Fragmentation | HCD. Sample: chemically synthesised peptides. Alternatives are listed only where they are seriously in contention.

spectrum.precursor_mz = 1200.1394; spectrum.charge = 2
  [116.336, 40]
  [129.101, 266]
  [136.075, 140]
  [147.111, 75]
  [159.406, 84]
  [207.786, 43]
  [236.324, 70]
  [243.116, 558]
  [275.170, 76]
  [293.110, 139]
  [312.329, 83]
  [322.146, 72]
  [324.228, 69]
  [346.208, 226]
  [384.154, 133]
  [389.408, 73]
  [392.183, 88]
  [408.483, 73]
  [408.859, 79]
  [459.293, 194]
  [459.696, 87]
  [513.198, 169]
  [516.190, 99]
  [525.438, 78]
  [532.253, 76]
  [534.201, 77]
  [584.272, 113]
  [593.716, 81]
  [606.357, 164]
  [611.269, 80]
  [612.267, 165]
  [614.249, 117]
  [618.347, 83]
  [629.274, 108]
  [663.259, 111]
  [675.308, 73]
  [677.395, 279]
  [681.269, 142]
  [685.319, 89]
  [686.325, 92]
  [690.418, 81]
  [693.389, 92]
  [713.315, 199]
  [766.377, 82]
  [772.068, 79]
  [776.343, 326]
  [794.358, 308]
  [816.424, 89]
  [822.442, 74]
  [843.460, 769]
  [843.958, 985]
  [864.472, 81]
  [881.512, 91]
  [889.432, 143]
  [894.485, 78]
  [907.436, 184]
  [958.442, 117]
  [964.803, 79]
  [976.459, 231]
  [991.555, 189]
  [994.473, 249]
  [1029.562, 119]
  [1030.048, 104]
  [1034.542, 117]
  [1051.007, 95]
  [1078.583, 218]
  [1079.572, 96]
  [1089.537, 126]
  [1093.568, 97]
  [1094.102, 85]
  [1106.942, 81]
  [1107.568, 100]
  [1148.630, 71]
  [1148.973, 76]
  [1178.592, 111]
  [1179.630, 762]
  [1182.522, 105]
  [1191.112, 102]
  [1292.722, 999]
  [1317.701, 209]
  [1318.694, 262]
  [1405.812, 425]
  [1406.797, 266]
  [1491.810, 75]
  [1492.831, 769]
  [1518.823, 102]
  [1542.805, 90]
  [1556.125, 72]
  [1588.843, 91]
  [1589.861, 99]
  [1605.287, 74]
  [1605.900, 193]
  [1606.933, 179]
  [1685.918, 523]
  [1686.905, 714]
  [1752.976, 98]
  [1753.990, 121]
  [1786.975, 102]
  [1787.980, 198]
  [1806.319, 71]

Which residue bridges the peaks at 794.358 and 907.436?
The separation is 113.078, consistent with leucine or isoleucine (L/I) at residue mass 113.084.

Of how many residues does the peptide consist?
The peptide is 22 residues long.

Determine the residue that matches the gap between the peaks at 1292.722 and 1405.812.
The peaks are 113.090 apart, matching leucine or isoleucine (L/I) with residue mass 113.084.

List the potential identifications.
ISTDTEFLSIITSSQVAFLAQK (0.99)

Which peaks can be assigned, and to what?
1292.722 -> y12 | 1492.831 -> y14 | 1179.630 -> y11 | 1405.812 -> y13 | 776.343 -> b7-H2O | 794.358 -> b7 | 677.395 -> y6 | 129.101 -> y1-H2O | 994.473 -> b9 | 976.459 -> b9-H2O | 346.208 -> y3 | 1078.583 -> y10 | 459.293 -> y4 | 1605.900 -> y15 | 991.555 -> y9 | 907.436 -> b8 | 606.357 -> y5 | 889.432 -> b8-H2O | 1089.537 -> b10-H2O | 1753.990 -> y16 13C | 629.274 -> b6-H2O | 1191.112 -> parent-H2O++ | 1107.568 -> b10 | 1752.976 -> y16 | 275.170 -> y2 | 147.111 -> y1

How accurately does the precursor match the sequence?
+0.5 ppm, based on a calculated m/z of 1200.1389.